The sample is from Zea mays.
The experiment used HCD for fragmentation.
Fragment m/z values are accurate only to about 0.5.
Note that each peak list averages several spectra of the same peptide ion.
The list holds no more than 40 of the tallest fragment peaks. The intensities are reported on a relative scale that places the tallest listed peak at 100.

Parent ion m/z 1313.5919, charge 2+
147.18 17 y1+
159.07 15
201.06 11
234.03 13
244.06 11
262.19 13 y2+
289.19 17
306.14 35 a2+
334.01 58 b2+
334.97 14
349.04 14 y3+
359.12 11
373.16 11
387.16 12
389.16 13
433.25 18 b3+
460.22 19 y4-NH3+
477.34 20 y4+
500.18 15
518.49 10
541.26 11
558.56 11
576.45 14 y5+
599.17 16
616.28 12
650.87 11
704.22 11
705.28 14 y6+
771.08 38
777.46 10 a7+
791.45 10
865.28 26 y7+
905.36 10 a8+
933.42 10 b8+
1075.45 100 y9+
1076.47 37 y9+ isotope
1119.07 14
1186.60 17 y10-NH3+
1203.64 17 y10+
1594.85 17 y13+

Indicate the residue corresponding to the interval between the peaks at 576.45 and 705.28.
Peak-to-peak difference 128.83; matches glutamate (E), residue mass 129.04.

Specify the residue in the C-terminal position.
K, lysine.

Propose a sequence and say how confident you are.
{"WFVAEGDQVDEFQPLC[Carbamidomethyl]EVQSDK": "confident"}

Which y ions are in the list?
y1, y2, y3, y4, y5, y6, y7, y9, y10 and y13.

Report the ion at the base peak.
m/z 1075.45 is identified as y9+, representing the last 9 residues (PLCEVQSDK), charge 1+.